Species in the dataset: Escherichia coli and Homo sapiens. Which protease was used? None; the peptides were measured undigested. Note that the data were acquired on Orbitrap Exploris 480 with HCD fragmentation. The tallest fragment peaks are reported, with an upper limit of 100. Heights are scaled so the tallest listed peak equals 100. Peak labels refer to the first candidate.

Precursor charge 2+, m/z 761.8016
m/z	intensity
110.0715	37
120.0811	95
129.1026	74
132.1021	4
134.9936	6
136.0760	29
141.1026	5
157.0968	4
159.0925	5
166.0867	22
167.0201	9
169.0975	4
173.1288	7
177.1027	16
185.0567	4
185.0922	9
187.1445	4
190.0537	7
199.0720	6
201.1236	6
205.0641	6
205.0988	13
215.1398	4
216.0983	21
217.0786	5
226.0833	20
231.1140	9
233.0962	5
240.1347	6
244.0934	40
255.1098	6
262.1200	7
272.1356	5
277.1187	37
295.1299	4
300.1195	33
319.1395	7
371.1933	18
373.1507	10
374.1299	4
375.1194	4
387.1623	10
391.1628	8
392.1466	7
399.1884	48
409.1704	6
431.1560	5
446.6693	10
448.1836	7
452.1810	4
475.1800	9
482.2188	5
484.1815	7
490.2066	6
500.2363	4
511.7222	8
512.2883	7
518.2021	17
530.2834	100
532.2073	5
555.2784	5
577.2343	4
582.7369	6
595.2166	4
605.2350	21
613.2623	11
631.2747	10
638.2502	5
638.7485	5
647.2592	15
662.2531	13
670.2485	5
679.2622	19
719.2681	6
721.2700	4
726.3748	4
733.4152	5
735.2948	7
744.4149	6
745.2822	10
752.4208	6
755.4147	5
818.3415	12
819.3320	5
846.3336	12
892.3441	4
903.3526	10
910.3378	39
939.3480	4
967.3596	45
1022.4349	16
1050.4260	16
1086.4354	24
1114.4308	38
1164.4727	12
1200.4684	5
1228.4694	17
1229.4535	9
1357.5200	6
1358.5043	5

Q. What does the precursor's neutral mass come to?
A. It is 1521.589 Da, since (m/z − 1.00728) × 2 gives that value.

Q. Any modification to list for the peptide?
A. Yes, the peptide carries oxidation on M8.

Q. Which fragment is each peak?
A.
166.0867 y1 +F
295.1299 y2 +E
409.1704 y3 +N
613.2623 y5 +GF
272.1356 b2 +DR
387.1623 b3 +D
518.2021 b4 +M
605.2350 b5 +S
662.2531 b6 +G
910.3378 b8 +TM(ox)
967.3596 b9 +G
484.1815 b9++
1114.4308 b10 +F
1228.4694 b11 +N
1357.5200 b12 +E
679.2622 b12++
277.1187 y2-H2O
391.1628 y3-H2O
392.1466 y3-NH3
255.1098 b2-NH3
373.1507 b7-H2O++
446.6693 b8-H2O++
475.1800 b9-H2O++
1050.4260 b10-CH4SO
1164.4727 b11-CH4SO
670.2485 b12-H2O++
490.2066 a4
1086.4354 a10
319.1395 internal-GFN
448.1836 internal-GFNE
120.0811 imm F

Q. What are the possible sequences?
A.
#1 DRDMSGTM(ox)GFNEF (prob. 99%)

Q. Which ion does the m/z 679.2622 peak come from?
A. Peak at m/z 679.2622, assigned b12++: the first 12 residues (DRDMSGTMGFNE), charge 2+.

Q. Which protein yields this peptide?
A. Sorcin (SRI, P30626, Homo sapiens), residues 83 to 95.

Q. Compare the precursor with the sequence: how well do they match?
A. Theory gives m/z 761.8005; the error is then +1.5 ppm.